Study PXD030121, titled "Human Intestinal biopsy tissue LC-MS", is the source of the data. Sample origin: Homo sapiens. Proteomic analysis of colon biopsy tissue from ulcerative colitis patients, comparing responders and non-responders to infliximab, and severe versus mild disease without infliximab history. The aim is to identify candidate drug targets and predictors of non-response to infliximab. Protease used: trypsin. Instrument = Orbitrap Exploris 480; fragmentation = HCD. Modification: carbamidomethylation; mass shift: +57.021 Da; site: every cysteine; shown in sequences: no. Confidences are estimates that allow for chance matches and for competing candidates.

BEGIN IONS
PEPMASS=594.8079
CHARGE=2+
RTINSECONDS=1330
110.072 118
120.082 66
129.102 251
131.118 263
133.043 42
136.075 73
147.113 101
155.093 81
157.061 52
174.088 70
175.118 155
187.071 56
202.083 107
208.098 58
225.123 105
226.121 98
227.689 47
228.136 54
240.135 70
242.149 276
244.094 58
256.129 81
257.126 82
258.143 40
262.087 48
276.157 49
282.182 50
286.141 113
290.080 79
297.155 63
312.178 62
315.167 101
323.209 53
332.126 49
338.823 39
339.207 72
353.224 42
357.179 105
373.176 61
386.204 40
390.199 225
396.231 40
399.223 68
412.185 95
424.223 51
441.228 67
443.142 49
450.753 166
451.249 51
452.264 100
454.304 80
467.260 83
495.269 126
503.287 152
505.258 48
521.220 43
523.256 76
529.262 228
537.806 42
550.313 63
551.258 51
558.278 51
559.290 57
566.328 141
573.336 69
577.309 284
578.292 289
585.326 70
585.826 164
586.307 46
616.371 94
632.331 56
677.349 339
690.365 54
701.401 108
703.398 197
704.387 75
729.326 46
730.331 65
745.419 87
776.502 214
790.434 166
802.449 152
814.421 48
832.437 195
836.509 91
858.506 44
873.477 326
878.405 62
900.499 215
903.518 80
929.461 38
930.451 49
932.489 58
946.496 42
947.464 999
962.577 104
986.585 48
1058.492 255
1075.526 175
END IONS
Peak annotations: 129.102 y1-H2O | 147.113 y1 | 225.123 b2-NH3 | 242.149 b2 | 258.143 y2-H2O | 276.157 y2 | 357.179 b3 | 373.176 y3-NH3 | 390.199 y3 | 503.287 y4 | 529.262 y9-H2O^2 | 586.307 precursor-NH3^2 | 616.371 y5 | 703.398 y6 | 814.421 y7-H2O | 832.437 y7 | 929.461 y8-H2O | 930.451 y8-NH3 | 947.464 y8 | 1058.492 y9-NH3 | 1075.526 y9
ID: IQDESLINEK
Probability: 0.99
Matched intensity: 34% | Cleavages seen: 9 of 9 | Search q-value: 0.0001 | Source protein: Serine/threonine-protein phosphatase 6 regulatory ankyrin repeat subunit B (ANKRD44, Q8N8A2) | Organism: Homo sapiens | Neutral mass: 1187.601 Da